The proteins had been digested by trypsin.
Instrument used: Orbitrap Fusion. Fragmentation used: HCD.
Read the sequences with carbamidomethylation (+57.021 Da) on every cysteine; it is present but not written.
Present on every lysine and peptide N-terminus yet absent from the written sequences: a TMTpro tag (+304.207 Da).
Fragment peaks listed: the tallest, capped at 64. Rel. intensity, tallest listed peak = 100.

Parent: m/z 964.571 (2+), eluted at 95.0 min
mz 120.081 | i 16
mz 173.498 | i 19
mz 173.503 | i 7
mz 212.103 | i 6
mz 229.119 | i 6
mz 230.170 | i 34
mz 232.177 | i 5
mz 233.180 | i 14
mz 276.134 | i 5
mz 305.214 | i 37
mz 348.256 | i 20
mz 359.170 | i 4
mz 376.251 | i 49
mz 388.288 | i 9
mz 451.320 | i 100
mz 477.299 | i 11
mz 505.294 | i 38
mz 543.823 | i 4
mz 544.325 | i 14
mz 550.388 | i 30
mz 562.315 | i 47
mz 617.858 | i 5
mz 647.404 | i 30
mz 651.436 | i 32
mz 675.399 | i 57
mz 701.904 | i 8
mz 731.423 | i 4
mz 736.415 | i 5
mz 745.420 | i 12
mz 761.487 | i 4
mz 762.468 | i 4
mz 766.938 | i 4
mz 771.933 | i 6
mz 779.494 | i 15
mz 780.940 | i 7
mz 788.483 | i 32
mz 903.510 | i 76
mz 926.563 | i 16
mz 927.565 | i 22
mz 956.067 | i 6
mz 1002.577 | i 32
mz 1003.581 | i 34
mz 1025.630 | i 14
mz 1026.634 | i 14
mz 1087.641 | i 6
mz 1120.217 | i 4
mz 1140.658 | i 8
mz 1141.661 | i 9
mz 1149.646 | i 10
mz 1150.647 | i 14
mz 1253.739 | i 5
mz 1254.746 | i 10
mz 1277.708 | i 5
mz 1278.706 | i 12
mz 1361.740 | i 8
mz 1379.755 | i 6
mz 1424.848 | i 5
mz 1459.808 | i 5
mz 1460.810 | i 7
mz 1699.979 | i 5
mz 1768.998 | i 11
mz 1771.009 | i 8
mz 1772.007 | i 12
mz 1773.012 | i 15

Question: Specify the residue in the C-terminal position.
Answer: Lysine (K)

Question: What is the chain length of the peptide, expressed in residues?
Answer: Its length is 12 residues.

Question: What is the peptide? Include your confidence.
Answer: AEGILDVFQTVK
Conf.: confident

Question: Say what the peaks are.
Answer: 451.320 y1; 903.510 b6; 675.399 b4; 376.251 b1; 562.315 b3; 505.294 b2; 305.214 whole tag; 1003.581 b7 iso1; 788.483 b5; 651.436 y3; 1002.577 b7; 647.404 a4; 550.388 y2; 348.256 a1; 926.563 y5; 120.081 imm F; 779.494 y4; 1150.647 b8 iso1; 1026.634 y6 iso1; 1025.630 y6; 477.299 a2; 1149.646 b8; 1141.661 y7 iso1; 1140.658 y7; 1460.810 b11-H2O iso1; 229.119 int(LD); 1277.708 b9; 1253.739 y8; 276.134 int(FQ); 1459.808 b11-H2O; 762.468 y4-NH3; 761.487 y4-H2O

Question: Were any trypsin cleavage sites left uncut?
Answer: No missed cleavages.

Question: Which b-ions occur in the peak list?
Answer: b1, b2, b3, b4, b5, b6, b7, b8 and b9.

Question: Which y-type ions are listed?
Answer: y1, y2, y3, y4, y5, y6, y7 and y8.